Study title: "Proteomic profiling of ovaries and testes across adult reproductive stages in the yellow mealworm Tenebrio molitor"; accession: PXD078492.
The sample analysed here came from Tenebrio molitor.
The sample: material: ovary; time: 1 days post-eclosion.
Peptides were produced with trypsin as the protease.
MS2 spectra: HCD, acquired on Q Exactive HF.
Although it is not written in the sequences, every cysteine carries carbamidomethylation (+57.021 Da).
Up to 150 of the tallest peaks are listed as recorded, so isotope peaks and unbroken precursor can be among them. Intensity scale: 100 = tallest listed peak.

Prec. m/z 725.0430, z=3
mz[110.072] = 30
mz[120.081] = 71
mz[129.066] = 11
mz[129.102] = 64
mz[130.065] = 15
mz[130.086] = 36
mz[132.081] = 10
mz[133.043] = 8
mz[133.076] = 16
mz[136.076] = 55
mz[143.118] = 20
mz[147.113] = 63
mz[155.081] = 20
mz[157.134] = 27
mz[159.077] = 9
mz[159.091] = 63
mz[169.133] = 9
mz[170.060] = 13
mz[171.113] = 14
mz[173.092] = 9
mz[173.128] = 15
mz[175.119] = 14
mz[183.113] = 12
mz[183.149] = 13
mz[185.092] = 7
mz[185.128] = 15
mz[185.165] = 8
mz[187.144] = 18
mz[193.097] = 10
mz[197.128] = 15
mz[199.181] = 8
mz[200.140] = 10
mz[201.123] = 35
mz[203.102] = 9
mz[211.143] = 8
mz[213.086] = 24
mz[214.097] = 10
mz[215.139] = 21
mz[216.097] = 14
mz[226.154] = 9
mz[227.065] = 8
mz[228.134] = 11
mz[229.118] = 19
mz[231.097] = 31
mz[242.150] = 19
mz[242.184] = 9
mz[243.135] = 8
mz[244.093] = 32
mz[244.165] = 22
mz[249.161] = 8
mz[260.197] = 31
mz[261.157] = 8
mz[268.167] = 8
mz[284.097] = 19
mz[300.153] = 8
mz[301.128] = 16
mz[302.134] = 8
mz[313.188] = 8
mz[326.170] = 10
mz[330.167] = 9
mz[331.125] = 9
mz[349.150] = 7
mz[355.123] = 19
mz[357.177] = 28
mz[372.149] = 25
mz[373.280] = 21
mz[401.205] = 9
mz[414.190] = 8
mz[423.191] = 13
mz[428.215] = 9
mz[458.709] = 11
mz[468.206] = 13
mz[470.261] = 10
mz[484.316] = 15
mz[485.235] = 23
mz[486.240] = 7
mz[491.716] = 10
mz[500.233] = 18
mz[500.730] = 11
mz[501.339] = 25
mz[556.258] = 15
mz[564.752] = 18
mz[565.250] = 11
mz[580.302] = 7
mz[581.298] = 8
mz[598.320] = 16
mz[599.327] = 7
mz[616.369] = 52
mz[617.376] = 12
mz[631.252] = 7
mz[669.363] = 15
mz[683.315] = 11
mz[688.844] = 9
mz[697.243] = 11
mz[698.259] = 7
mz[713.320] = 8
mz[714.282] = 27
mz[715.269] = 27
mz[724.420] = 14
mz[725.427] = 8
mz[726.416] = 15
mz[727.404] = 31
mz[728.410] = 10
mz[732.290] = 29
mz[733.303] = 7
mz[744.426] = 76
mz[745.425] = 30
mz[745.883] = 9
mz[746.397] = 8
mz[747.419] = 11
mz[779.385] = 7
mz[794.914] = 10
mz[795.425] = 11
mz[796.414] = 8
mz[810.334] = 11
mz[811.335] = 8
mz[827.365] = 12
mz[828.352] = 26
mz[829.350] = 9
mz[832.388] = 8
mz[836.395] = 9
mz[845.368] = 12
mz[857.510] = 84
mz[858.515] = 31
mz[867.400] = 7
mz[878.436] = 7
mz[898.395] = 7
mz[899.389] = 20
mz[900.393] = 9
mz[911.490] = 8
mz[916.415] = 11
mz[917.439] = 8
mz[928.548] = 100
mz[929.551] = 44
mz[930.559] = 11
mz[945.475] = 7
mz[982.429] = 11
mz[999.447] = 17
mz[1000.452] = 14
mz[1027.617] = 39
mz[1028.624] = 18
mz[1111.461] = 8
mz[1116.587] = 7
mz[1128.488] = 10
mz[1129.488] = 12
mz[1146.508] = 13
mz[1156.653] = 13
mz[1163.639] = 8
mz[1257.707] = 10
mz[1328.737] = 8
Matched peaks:
ion	m/z
y1	147.11
y2	260.20
y3	373.28
y3++	187.14
y4	501.34
y5	616.37
y6	744.43
y7	857.51
y8	928.55
y9	1027.62
y10	1156.65
y11	1257.71
y12	1328.74
b2	301.13
b5	631.25
b6	732.29
b7	845.37
b8	916.42
b10	1146.51
y1-H2O	129.10
y1-NH3	130.09
y2-H2O	242.18
y4-NH3	484.32
y6-NH3	727.40
b6-H2O	714.28
b6-NH3	715.27
b7-H2O	827.37
b7-NH3	828.35
b8-H2O	898.40
b8-NH3	899.39
b9-H2O	999.45
b10-H2O	1128.49
b10-NH3	1129.49
int. VA-CO	143.12
int. AT-H2O	155.08
int. LA-CO	157.13
int. VA	171.11
int. AT	173.09
int. LA	185.13
int. TL-H2O	197.13
int. EV-CO	201.12
int. TE-CO	203.10
int. TE-H2O	213.09
int. TL	215.14
int. NT	216.10
int. EV	229.12
int. TE	231.10
int. IQ	242.15
int. QD	244.09
int. EVA	300.15
int. ATE	302.13
int. AIQ	313.19
int. TEV	330.17
int. NTD	331.13
int. IQD	357.18
int. QDQ	372.15
int. ATEV	401.21
int. AIQD	428.22
int. DQLL	470.26
int. IQDQ	485.24
imm(W)	159.09
int. IQDQ isotope	486.24
y5 isotope	617.38
y6-NH3 isotope	728.41
y6 isotope	745.43
b7-NH3 isotope	829.35
y7 isotope	858.52
b8-NH3 isotope	900.39
y8 isotope	929.55
y8 2nd isotope	930.56
b9-H2O isotope	1000.45
y9 isotope	1028.62
Putative IDs: {"WNTDNTLATEVAIQDQLLK": "firm, 99%"}
Modifications: none
Calculated mass: 2172.1063 Da
Share of listed intensity explained: 64%
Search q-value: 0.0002
Organism: Tenebrio molitor
Measured neutral mass: 2172.107 Da
Order taken from the database: W1-N2, T3-N5